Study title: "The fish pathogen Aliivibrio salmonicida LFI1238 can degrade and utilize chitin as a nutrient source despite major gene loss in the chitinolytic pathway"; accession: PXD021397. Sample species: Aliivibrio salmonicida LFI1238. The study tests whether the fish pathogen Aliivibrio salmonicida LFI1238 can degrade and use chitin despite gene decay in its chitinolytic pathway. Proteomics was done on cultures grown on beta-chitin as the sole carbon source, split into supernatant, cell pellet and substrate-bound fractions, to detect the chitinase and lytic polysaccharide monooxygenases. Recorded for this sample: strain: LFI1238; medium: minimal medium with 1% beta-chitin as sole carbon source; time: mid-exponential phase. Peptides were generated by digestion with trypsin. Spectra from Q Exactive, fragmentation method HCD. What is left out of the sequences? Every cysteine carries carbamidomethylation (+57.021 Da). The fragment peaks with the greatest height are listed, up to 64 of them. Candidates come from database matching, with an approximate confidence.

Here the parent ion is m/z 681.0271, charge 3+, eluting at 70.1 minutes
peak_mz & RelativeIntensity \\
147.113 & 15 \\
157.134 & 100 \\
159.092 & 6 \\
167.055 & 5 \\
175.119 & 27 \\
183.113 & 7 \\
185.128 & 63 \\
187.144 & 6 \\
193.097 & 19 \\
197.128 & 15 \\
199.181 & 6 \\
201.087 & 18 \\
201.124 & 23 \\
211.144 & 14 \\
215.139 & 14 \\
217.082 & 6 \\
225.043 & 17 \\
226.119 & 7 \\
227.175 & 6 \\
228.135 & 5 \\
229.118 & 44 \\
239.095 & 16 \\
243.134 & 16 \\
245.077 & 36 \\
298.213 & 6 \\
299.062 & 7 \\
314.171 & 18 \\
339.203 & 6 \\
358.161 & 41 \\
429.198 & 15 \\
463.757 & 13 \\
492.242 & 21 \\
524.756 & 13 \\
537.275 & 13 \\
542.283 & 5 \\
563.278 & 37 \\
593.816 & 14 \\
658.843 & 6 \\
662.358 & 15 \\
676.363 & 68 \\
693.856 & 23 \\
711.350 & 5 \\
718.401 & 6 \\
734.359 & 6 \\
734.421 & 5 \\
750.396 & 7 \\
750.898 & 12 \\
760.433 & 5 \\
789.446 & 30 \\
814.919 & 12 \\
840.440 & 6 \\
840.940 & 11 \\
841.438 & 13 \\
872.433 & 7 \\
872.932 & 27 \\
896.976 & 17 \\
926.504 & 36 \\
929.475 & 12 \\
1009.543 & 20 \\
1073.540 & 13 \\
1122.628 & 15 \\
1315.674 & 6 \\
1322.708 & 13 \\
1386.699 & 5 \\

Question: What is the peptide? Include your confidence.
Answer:
- ALLDEIAELM(+15.99)HILASTER [99%]

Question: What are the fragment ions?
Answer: 175.119 = y1, 492.242 = y4, 563.278 = y5, 676.363 = y6, 789.446 = y7, 926.504 = y8, 463.757 = y8++, 1073.540 = y9, 537.275 = y9++, 593.816 = y10++, 1315.674 = y11, 1386.699 = y12, 693.856 = y12++, 750.396 = y13++, 814.919 = y14++, 872.433 = y15++, 185.128 = b2, 298.213 = b3, 542.283 = b5, 1009.543 = y9-CH4SO, 1122.628 = y10-CH4SO, 1322.708 = y12-CH4SO, 718.401 = y13-CH4SO++, 157.134 = a2, 199.181 = LL-CO internal, 201.087 = AE internal, 201.124 = LD-CO internal, 215.139 = EI-CO internal, 217.082 = DE-CO internal, 227.175 = LL internal, 229.118 = LD internal, 243.134 = EI internal, 245.077 = DE internal, 314.171 = EIA internal, 358.161 = LDE internal, 429.198 = DEIA internal, 750.898 = y13++ iso1

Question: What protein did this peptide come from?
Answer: DNA gyrase subunit A (gyrA, B6EN41), residues 485 to 502.

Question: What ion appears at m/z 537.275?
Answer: The signal at m/z 537.275 corresponds to y9++, namely the last 9 residues (MHILASTER), charge 2+.

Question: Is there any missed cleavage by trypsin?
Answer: No missed sites.

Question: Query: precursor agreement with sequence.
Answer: By calculation the m/z is 681.0260, which means an error of +1.6 ppm.